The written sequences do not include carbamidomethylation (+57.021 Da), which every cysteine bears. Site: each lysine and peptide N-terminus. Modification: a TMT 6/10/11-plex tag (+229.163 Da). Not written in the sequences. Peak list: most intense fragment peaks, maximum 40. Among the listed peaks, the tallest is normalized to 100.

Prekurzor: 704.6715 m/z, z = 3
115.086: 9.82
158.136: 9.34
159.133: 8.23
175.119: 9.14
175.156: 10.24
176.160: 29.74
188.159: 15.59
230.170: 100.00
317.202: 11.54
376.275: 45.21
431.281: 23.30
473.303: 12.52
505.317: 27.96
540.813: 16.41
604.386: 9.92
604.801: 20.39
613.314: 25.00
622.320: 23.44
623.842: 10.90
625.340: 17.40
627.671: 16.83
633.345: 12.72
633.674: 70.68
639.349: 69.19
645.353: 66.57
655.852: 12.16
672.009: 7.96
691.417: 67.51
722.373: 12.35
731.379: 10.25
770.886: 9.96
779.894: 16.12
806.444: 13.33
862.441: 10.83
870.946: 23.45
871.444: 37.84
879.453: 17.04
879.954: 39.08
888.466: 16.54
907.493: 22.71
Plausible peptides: {"SRS(+79.97)GS(+79.97)QGRTDSVEK": "35%", "SRS(+79.97)GSQGRTDS(+79.97)VEK": "20%", "SRS(+79.97)GSQGRT(+79.97)DSVEK": "15%", "SRSGS(+79.97)QGRTDS(+79.97)VEK": "10%"}
Interpreted peaks under the best match: 230.170 = intact tag, 317.202 = b(1), 376.275 = y(1), 473.303 = b(2), 505.317 = y(2), 604.386 = y(3), 672.009 = prec-H3PO4^3, 691.417 = y(4), 806.444 = y(5), 907.493 = y(6)

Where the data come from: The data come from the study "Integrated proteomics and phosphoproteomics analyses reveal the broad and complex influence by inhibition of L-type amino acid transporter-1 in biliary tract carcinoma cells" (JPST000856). This one is from Homo sapiens. Sample conditions: strain: KKU-213; material: biliary tract cancer cells; extract: IMAC phosphopeptide enrichment. Proteolysis: trypsin. Instrument: Q Exactive.